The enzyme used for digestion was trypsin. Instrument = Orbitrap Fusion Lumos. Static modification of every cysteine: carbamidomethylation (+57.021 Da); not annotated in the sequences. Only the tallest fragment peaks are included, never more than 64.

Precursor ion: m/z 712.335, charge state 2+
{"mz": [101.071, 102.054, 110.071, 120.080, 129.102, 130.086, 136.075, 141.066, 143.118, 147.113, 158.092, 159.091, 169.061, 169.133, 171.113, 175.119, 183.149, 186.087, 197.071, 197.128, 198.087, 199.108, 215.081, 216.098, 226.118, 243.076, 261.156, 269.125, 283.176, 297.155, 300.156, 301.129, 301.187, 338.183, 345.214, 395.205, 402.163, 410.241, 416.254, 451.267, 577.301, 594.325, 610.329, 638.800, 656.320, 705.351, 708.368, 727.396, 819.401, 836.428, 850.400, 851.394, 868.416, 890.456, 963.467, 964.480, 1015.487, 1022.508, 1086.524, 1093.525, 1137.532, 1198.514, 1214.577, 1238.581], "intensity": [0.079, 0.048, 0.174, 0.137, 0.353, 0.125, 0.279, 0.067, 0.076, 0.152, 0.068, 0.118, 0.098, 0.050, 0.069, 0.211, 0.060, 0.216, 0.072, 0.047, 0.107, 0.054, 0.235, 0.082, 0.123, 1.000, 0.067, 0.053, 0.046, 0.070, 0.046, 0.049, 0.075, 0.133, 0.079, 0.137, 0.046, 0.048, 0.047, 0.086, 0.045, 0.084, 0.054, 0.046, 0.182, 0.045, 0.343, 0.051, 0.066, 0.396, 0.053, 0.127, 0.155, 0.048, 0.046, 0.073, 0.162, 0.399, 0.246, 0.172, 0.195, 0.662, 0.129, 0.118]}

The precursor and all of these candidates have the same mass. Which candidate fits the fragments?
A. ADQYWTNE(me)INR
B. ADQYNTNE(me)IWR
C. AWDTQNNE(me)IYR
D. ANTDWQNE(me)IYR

D

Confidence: probable, 90%
Explained peaks: y1 = 175.119 | y2 = 338.183 | y3 = 451.267 | y4 = 594.325 | y5 = 708.368 | y6 = 836.428 | y7 = 1022.508 | y8 = 1137.532 | y9 = 1238.581 | b2 = 186.087 | b4 = 402.163 | y4-NH3 = 577.301 | y6-NH3 = 819.401 | b2-NH3 = 169.061 | b3-H2O = 269.125 | a2 = 158.092 | immonium Q = 101.071 | immonium Y = 136.075 | immonium W = 159.091